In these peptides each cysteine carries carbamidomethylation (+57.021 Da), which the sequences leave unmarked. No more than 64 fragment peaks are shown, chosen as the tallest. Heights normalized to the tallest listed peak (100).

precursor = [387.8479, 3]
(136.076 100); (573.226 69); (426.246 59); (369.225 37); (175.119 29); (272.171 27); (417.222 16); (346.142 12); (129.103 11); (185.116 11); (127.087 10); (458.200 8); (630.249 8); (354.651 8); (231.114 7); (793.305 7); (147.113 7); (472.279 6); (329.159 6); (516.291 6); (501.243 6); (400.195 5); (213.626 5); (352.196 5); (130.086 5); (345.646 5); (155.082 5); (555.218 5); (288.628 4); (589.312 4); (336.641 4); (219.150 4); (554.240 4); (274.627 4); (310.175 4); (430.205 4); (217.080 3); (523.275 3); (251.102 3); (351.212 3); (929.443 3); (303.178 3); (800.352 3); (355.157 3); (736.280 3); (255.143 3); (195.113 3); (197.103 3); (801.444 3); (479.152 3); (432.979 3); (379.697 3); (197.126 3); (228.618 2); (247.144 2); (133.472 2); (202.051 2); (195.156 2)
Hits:
* GRDEDYGPPR: 99%
Formula: C48H72N16O18
Theoretical neutral mass: 1160.5210 Da
Cleavages seen: 7 of 9
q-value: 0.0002
From protein: Uncharacterized protein (RvY_14833-1, A0A1D1VUF8)
Residues: 117-126
Residues whose order the peaks leave open: G1-D3
Matched peaks: 127.087 -> internal GP-CO, 136.076 -> Imm-Y, 155.082 -> internal GP, 175.119 -> y1+, 185.116 -> y3++, 195.113 -> internal PP, 197.103 -> b2-NH3+, 213.626 -> y4++, 255.143 -> y2-NH3+, 272.171 -> y2+, 329.159 -> b3+, 351.212 -> y3-H2O+, 352.196 -> y3-NH3+, 369.225 -> y3+, 426.246 -> y4+, 430.205 -> a4+, 458.200 -> b4+, 555.218 -> b5-H2O+, 573.226 -> b5+, 589.312 -> y5+, 793.305 -> b7+

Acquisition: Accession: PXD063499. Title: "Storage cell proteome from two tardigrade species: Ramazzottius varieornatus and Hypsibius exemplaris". Species in the dataset: Ramazzottius varieornatus and Hypsibius exemplaris. Recorded for this sample: material: storage cells; treatment: starved 48 h. The proteins had been digested by trypsin. Which instrument and fragmentation? Orbitrap Exploris 480 and HCD.